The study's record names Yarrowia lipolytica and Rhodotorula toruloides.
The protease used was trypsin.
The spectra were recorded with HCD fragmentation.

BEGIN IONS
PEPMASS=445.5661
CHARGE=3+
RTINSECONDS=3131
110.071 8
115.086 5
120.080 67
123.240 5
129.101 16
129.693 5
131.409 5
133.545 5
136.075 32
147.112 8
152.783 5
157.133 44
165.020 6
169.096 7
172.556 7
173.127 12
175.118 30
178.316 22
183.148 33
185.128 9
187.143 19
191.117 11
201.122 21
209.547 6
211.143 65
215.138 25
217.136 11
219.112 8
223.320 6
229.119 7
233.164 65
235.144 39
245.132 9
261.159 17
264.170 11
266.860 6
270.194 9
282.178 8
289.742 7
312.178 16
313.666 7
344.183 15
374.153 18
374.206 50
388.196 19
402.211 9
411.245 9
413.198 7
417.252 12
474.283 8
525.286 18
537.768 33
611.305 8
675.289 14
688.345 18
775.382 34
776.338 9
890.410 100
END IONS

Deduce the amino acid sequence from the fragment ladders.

Neutral precursor mass: 1333.676 Da, from m/z 445.5661 at charge 3+.

y ions read from the C-terminal end; the starting point is water plus a proton (19.018):
y1 175.118: +156.100 = R
y2 312.178: +137.060 = H
y3 411.245: +99.067 = V
y4 525.286: +114.041 = N
y5 688.345: +163.059 = Y
y6 775.382: +87.037 = S
y7 890.410: +115.028 = D
Subtract the last y ion from the whole peptide (MH+): 444.27 = residues not identified by this step

Together the steps give [gap 444.27]DSYNVHR, with each open stretch written as its mass.

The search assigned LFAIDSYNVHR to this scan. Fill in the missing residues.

444.27 Da is LFAI, whose residues add up to 444.274.
Its calculated mass is 1333.678 Da, and the precursor gives 1333.676.

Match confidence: almost certain
Peaks accounted for:
mz,ion
175.118,y1
312.178,y2
411.245,y3
525.286,y4
688.345,y5
775.382,y6
388.196,y6++
890.410,y7
537.768,y9++
611.305,y10++
261.159,b2
233.164,a2
157.133,AI-CO internal
185.128,AI internal
191.117,FA-CO internal
201.122,ID-CO internal
219.112,FA internal
229.119,ID internal
110.071,imm H
120.080,imm F
136.075,imm Y